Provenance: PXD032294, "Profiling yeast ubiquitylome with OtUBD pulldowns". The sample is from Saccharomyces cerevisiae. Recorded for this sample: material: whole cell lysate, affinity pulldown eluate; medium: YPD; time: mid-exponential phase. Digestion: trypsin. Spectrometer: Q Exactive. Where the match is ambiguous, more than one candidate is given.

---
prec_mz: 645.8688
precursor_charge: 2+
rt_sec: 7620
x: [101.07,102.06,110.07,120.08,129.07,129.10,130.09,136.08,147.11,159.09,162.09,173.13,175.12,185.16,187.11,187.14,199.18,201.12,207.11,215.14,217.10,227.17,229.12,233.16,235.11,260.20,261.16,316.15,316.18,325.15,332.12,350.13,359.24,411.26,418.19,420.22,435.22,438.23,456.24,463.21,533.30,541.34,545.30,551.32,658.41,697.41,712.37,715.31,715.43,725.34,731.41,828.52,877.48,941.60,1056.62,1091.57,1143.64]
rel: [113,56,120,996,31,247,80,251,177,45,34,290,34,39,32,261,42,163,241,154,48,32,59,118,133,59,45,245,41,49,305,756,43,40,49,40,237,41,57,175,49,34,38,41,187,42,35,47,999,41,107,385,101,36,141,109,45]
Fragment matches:
120.08,immonium F
129.10,y1-H2O
130.09,y1-NH3
147.11,y1
187.14,int. TL-CO
199.18,int. LI-CO
201.12,int. DL-CO
207.11,a2
215.14,int. TL
217.10,b2-H2O
227.17,int. LI
229.12,int. DL
235.11,b2
260.20,y2
316.15,int. SDL
332.12,b3-H2O
350.13,b3
435.22,a4
463.21,b4
658.41,y6
697.41,y7-H2O
712.37,b7-H2O
715.43,y7
828.52,y8
941.60,y9
1056.62,y10
1143.64,y11
Ranked matches:
1. FSDLIGPSTLIK [very strong]
PTMs: none
Formula: C60H99N13O18
Precursor mass error: -0.0 ppm
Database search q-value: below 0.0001
Protein match: Clathrin heavy chain (CHC1, P22137)
Residues: 695-706
Species: Saccharomyces cerevisiae
Precursor neutral mass: 1289.723 Da